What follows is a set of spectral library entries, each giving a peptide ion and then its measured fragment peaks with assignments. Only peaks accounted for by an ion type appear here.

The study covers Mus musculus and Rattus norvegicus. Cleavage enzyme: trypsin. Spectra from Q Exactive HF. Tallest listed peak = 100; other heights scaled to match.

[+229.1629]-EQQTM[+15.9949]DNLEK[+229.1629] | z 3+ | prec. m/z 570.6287
230.076:6[int. DN]  230.169:90[whole tag]  249.089:3[int. TM[+15.9949]]  263.068:6[int. M[+15.9949]D]  331.216:20[a1]
343.158:3[int. DNL]  359.210:45[b1]  364.114:3[int. TM[+15.9949]D]  376.273:91[y1]  459.273:17[a2]
469.258:3[b2-H2O]  472.201:3[int. DNLE]  487.268:56[b2]  487.305:16[y2-H2O]  505.316:100[y2]
587.331:15[a3]  598.301:2[b3-NH3]  615.326:62[b3]  618.399:33[y3]  688.379:7[a4]
698.360:13[b4-H2O]  716.372:27[b4]  732.442:9[y4]  799.408:3[b5-CH4SO]  830.439:9[y5-NH3]
847.466:12[y5]  863.409:7[b5]  914.430:3[b6-CH4SO]  978.429:7[b6]  1092.475:8[b7]
Chance of being right: 0.99

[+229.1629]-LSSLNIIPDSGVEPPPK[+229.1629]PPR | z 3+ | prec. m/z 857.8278
112.086:4[Imm-R-NH3]  158.091:7[y1-NH3]  175.118:17[y1]  230.169:100[whole tag]  255.143:4[y2-NH3]
315.257:10[a1]  343.252:20[b1]  352.195:4[y3-NH3]  357.138:2[int. PDSG]  369.221:5[y3]
430.284:10[b2]  460.794:2[y6^2+]  489.319:4[a3]  499.303:6[b3-H2O]  509.321:24[y7^2+]
517.315:15[b3]  552.366:4[int. PPK[+229.1629]]  585.247:4[int. PDSGVE]  602.406:6[a4]  630.399:12[b4]
649.417:2[int. PPPK[+229.1629]]  695.400:5[y11^2+]  716.446:4[a5]  744.441:38[b5]  801.444:6[y13^2+]
801.943:7[y13^2+ 13C]  823.528:4[y5]  851.826:5[parent-H2O^3+]  920.587:7[y6]  970.609:23[b7]
1017.636:23[y7]  1146.680:4[y8]  1182.683:4[b9]  1554.843:4[b13]  1601.888:7[y13]
Chance of being right: 0.99

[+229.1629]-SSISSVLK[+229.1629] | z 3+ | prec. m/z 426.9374
159.112:10[int. SV-CO]  187.107:2[int. SV]  230.169:41[whole tag]  245.182:3[y2^2+]  289.206:8[a1]
317.200:23[b1]  359.247:2[y1-NH3]  376.238:22[a2]  376.273:98[y1]  386.221:10[b2-H2O]
404.232:65[b2]  421.258:2[parent-NH3^3+]  489.320:18[a3]  489.356:100[y2]  499.304:3[b3-H2O]
517.315:25[b3]  576.354:5[a4]  586.337:23[b4-H2O]  588.424:6[y3]  604.347:24[b4]
663.383:12[a5]  673.368:42[b5-H2O]  675.455:4[y4]  691.378:35[b5]  762.446:4[a6]
772.436:5[b6-H2O]  790.448:10[b6]
Chance of being right: 0.99

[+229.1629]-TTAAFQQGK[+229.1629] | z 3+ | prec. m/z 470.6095
120.080:100[Imm-F]  230.169:33[whole tag]  272.666:2[y3-NH3^2+]  276.133:4[int. FQ]  303.221:5[a1]
331.216:14[b1]  376.273:21[y1]  404.268:6[a2]  414.252:5[b2-H2O]  432.263:26[b2]
433.294:53[y2]  475.305:16[a3]  485.289:6[b3-H2O]  503.299:44[b3]  543.341:2[y3-H2O]
544.326:13[y3-NH3]  546.342:11[a4]  556.326:1[b4-H2O]  561.352:30[y3]  574.336:83[b4]
672.385:13[y4-NH3]  689.410:3[y4]  693.409:6[a5]  721.404:21[b5]  849.459:4[b6]
Chance of being right: 0.99

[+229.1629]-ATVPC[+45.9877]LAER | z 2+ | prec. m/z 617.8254
112.086:5[Imm-R-NH3]  158.091:11[y1-NH3]  175.118:47[y1]  230.169:100[whole tag]  273.211:20[a1]
287.133:3[y2-NH3]  301.205:32[b1]  358.169:6[y3-NH3]  360.138:12[int. PC[+45.9877]L]  374.257:13[a2]
402.253:38[b2]  473.326:24[a3]  483.308:7[b3-H2O]  501.321:49[b3]  717.302:4[y6-NH3]
734.329:28[y6]  747.370:20[b5]  833.391:7[y7]  860.452:11[b6]  931.488:13[b7]
934.441:19[y8]
Chance of being right: 0.99